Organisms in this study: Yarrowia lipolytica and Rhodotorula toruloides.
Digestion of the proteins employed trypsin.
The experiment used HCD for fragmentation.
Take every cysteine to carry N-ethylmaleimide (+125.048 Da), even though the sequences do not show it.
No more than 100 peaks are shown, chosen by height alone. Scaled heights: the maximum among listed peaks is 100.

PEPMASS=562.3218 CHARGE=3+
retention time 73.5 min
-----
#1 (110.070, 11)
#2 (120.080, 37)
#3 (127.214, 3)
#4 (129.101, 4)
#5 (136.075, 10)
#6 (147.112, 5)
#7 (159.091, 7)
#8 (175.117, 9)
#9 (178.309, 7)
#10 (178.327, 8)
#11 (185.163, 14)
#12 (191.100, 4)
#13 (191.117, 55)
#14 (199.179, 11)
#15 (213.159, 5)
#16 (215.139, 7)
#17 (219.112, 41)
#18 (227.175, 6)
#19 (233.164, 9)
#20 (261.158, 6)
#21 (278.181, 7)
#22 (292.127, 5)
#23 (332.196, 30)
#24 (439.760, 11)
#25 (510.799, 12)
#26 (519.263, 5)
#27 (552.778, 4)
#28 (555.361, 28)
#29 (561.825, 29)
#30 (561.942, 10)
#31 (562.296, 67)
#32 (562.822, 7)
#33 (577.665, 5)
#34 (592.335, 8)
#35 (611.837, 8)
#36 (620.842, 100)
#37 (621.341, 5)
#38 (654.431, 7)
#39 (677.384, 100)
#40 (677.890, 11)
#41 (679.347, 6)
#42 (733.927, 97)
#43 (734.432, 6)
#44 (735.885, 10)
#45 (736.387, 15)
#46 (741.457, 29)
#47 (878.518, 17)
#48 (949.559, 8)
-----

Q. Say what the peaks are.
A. 175.117 (y1), 555.361 (y5), 278.181 (y5++), 654.431 (y6), 741.457 (y7), 878.518 (y8), 439.760 (y8++), 949.559 (y9), 510.799 (y10++), 592.335 (y11++), 620.842 (y12++), 677.384 (y13++), 733.927 (y14++), 219.112 (b2), 332.196 (b3), 611.837 (y12-H2O++), 191.117 (a2), 185.163 (int VI-CO), 199.179 (int LL-CO), 213.159 (int VI), 227.175 (int LL), 233.164 (int FL-CO), 261.158 (int FL), 292.127 (int GYA), 110.070 (immonium H), 120.080 (immonium F), 136.075 (immonium Y), 621.341 (y12++ isotope), 677.890 (y13++ isotope), 734.432 (y14++ isotope)

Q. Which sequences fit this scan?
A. AFLLGYAAHSVPAVIR - very high, 99%

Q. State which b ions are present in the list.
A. b2 and b3.

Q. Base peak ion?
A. mz=620.842; ion=y12++; description=the last 12 residues (GYAAHSVPAVIR), charge 2+

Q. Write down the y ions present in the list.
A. y1, y5, y6, y7, y8, y9, y10, y11, y12, y13 and y14.